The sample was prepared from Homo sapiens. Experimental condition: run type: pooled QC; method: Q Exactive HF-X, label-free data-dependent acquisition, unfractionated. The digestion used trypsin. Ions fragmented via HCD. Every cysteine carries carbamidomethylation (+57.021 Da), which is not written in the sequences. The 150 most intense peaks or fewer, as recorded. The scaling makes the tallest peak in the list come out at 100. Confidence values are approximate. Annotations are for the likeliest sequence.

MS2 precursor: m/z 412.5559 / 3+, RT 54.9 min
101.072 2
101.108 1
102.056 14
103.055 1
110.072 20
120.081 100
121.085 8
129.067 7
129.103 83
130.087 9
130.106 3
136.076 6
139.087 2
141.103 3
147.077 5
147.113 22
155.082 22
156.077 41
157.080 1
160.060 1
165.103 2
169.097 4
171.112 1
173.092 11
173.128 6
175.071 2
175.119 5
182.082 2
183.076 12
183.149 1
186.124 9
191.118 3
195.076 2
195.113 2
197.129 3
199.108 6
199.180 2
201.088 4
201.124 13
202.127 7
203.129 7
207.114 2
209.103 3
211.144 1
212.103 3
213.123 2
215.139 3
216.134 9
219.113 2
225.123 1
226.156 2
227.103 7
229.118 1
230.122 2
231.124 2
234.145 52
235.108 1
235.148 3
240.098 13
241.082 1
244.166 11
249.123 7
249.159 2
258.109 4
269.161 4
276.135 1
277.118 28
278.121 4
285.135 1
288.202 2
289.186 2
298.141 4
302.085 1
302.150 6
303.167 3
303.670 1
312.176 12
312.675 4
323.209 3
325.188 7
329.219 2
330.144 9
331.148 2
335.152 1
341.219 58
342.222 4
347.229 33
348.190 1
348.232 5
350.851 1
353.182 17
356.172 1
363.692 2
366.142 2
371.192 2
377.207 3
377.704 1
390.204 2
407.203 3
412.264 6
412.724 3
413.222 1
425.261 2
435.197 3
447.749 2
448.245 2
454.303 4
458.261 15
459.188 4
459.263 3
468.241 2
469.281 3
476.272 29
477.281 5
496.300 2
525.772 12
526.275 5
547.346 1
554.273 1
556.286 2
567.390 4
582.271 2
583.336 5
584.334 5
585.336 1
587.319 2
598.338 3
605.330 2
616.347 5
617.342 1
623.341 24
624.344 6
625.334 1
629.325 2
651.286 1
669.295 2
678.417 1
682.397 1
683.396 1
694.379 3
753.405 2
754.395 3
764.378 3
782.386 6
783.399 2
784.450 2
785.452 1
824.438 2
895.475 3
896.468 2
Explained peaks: {"156.077": "y1+", "269.161": "y2+", "469.281": "y4+", "616.347": "y5+", "753.405": "y6+", "377.207": "y6++", "824.438": "y7+", "525.772": "y9++", "350.851": "y9+++", "186.124": "b2+", "598.338": "y5-H2O+", "468.241": "y8-H2O++", "169.097": "b2-NH3+", "302.150": "b6-NH3++", "298.141": "internal-PEA", "348.190": "internal-FSL", "356.172": "internal-AHF", "435.197": "internal-PEAH", "582.271": "internal-PEAHF", "101.108": "imm(K)", "102.056": "imm(E)", "110.072": "imm(H)", "120.081": "imm(F)", "121.085": "imm(F) isotope", "157.080": "y1+ isotope", "526.275": "y9++ isotope"}
Possible sequences: {"GKPEAHFSLIH": "fairly confident, 85%"}
Modifications: none | Molecular formula: C57H86N16O15 | Explained intensity: 25% | Bond coverage: 7 of 10 | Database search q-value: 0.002 | Measured neutral mass: 1234.646 Da